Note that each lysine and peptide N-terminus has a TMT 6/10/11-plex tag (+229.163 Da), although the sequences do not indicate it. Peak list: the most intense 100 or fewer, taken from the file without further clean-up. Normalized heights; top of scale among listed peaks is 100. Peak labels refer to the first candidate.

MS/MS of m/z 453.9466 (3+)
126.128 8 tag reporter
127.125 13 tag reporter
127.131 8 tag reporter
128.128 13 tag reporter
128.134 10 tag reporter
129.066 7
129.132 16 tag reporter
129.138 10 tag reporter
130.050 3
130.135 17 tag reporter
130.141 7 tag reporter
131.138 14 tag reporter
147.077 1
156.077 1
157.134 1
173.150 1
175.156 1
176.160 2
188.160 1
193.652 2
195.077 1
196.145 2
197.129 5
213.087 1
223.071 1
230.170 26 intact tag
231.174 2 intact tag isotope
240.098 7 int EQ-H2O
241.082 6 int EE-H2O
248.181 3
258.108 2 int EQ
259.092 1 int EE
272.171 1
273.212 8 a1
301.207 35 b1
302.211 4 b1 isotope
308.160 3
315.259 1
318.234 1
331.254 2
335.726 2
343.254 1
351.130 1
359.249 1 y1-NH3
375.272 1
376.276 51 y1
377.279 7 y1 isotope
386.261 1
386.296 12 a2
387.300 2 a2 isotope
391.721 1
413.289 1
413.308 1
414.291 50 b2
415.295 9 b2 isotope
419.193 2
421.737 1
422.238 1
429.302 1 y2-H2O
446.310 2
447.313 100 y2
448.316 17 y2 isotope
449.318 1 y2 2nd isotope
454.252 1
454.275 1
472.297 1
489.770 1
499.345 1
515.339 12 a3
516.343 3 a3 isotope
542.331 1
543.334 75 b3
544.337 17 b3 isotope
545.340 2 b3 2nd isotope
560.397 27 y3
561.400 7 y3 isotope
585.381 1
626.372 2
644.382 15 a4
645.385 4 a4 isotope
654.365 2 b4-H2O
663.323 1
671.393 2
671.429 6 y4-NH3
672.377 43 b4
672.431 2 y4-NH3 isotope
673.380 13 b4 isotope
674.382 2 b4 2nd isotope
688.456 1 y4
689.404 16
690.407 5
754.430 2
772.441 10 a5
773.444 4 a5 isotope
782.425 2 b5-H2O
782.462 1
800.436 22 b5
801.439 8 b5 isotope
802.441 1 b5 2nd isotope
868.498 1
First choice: AIEEQLAK (0.99)
PTMs: only the fixed ones; Formula: C55[13C]8H108N12[15N]2O18; Theoretical neutral mass: 1358.8175 Da; Precursor error: +0.3 ppm; Explained intensity: 88%; Bond coverage: 7 of 7; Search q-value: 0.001; Order taken from the database: none

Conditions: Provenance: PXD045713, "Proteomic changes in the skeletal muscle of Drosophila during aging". Material from Drosophila melanogaster was analysed. Sample conditions: run type: fraction series; strain: w1118; material: thorax (skeletal muscle), male; mixed conditions: age 1 week and 8 weeks; fraction: 11. Protease: trypsin. Spectra from Orbitrap Fusion, fragmentation method HCD.